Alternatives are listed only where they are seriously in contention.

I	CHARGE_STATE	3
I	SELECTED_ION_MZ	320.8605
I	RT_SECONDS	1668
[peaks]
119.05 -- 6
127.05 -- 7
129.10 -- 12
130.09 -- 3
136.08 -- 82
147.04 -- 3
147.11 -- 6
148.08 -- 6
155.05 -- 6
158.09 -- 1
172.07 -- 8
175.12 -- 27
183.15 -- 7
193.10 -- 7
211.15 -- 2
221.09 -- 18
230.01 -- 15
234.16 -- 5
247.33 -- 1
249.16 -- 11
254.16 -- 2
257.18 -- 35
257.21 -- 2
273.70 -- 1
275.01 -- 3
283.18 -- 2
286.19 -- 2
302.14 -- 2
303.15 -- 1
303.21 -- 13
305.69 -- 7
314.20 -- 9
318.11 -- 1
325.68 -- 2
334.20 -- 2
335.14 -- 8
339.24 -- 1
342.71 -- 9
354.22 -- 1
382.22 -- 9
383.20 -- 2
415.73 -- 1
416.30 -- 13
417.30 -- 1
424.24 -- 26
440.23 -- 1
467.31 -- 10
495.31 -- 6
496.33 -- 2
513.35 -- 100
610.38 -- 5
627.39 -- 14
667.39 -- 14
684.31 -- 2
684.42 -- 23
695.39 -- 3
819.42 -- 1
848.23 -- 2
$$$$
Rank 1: IYGNPIKR, probability 99%
Modifications: none
Monoisotopic mass: 959.5553 Da
Mass error: +4.6 ppm
Share of listed intensity explained: 78%
From protein: Metalloproteinase inhibitor 2 (TIMP2, P16035)
Location: 61-68
Interpreted peaks: imm. Y 136.08, y1-NH3 158.09, internal GN 172.07, y1 175.12, internal PI-CO 183.15, internal YG-CO 193.10, internal PI 211.15, internal YG 221.09, a2 249.16, y4 2+ 257.18, y2-NH3 286.19, y2 303.21, y5-NH3 2+ 305.69, y5 2+ 314.20, y6-NH3 2+ 334.20, internal YGN 335.14, internal PIK 339.24, y6 2+ 342.71, y7-NH3 2+ 415.73, y3 416.30, y7 2+ 424.24, y4-NH3 496.33, y4 513.35, y5-NH3 610.38, y5 627.39, y6-NH3 667.39, y6 684.42

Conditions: The sample was taken from Homo sapiens. Fragmentation | HCD.